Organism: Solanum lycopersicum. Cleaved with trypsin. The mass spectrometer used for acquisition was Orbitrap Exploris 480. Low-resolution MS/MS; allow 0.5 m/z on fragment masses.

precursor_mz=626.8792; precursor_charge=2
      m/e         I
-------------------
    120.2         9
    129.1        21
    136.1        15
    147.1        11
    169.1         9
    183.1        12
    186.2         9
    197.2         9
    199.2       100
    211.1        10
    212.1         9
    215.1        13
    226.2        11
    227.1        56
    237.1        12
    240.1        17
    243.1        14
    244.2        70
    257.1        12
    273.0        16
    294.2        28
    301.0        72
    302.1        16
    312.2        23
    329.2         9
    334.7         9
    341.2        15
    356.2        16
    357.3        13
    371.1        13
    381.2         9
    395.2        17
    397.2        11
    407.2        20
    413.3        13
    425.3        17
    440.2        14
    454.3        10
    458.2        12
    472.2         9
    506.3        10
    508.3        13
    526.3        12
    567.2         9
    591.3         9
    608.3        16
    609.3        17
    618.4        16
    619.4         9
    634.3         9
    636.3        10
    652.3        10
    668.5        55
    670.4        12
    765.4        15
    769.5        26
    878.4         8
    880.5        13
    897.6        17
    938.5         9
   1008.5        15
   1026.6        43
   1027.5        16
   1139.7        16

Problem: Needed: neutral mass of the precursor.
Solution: M = (m/z − 1.00728) × 2 = 1251.744 Da.

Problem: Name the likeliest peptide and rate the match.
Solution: ILEQTPLTIPK (0.99)

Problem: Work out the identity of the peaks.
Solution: 199.2 -> a2, 244.2 -> y2, 227.1 -> b2, 668.5 -> y6, 1026.6 -> y9, 769.5 -> y7, 129.1 -> y1-H2O, 897.6 -> y8, 356.2 -> b3, 1027.5 -> y9 M+1, 1139.7 -> y10, 1008.5 -> y9-H2O, 357.3 -> y3, 880.5 -> y8-NH3, 458.2 -> y4, 147.1 -> y1, 226.2 -> y2-H2O, 334.7 -> y6^2+, 567.2 -> b5-H2O, 878.4 -> b8-H2O